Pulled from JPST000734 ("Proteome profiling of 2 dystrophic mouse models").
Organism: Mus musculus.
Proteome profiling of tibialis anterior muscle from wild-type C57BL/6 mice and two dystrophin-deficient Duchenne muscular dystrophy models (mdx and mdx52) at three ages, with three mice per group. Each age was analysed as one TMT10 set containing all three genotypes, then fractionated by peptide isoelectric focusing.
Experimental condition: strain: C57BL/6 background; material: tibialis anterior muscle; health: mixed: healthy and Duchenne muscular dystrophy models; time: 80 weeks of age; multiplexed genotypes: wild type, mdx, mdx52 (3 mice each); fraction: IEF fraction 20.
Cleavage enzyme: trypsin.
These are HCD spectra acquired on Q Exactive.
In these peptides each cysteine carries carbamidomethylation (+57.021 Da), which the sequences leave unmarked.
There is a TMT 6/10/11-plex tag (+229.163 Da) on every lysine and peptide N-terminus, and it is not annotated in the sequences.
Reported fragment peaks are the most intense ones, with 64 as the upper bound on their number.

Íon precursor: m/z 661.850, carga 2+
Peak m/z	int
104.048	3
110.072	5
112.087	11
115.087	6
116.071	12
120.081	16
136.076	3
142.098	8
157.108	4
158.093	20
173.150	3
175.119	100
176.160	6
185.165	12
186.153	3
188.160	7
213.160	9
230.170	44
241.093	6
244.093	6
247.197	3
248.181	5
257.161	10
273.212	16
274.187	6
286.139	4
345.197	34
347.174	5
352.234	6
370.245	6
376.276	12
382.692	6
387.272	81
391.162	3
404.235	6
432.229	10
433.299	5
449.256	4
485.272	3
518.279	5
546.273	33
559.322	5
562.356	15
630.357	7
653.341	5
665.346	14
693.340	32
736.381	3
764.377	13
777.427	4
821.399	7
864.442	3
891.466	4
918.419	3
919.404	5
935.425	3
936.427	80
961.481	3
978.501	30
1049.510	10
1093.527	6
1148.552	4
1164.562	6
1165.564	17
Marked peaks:
| m/z | ion |
|---|---|
| 175.119 | y1+ |
| 274.187 | y2+ |
| 387.272 | y3+ |
| 559.322 | y5+ |
| 630.357 | y6+ |
| 777.427 | y7+ |
| 891.466 | y8+ |
| 978.501 | y9+ |
| 345.197 | b1+ |
| 432.229 | b2+ |
| 546.273 | b3+ |
| 693.340 | b4+ |
| 764.377 | b5+ |
| 821.399 | b6+ |
| 936.427 | b7+ |
| 1049.510 | b8+ |
| 157.108 | y1-H2O+ |
| 158.093 | y1-NH3+ |
| 257.161 | y2-NH3+ |
| 370.245 | y3-NH3+ |
| 485.272 | y4-NH3+ |
| 961.481 | y9-NH3+ |
| 918.419 | b7-H2O+ |
| 919.404 | b7-NH3+ |
| 404.235 | a2+ |
| 518.279 | a3+ |
| 665.346 | a4+ |
| 736.381 | a5+ |
| 653.341 | precursor-NH3++ |
| 185.165 | int LV-CO |
| 213.160 | int LV |
| 244.093 | int AGD |
| 286.139 | int GDL |
| 391.162 | int FAGD |
| 112.087 | imm. R-NH3 |
| 120.081 | imm. F |
| 230.170 | whole tag |
Leading candidate: DSNFAGDLVR, high, 99%
Modified residues: only the fixed ones; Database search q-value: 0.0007; Species: Mus musculus; Residues whose order the peaks leave open: none